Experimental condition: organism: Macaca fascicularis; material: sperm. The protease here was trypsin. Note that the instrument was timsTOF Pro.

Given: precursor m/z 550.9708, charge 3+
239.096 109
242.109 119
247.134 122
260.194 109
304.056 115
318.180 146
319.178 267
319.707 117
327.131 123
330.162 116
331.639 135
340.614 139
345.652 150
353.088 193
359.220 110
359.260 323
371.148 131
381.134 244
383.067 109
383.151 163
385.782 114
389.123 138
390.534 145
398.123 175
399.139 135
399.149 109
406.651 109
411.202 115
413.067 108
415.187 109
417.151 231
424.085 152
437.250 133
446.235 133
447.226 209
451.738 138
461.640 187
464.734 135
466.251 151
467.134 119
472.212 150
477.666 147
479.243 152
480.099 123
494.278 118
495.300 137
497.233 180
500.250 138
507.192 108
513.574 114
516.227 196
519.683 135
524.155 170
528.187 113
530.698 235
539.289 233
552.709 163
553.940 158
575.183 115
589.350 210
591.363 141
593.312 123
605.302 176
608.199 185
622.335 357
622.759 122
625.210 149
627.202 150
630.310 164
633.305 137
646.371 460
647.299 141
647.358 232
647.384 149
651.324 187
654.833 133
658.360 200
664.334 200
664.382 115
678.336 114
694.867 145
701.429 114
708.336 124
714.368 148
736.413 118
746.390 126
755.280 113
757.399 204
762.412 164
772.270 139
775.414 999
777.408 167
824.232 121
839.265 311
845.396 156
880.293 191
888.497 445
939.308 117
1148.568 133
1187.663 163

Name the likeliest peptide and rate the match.
- FVAFGQLIEGTEVLK (0.99)

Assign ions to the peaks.
y_2 at 260.194, b_3 at 318.180, y_3 at 359.260, y_5 at 589.350, b_6-NH3 at 633.305, y_6 at 646.371, y_12-H2O²⁺ at 658.360, y_7-H2O at 757.399, y_7 at 775.414, y_8 at 888.497

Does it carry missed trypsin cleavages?
None present.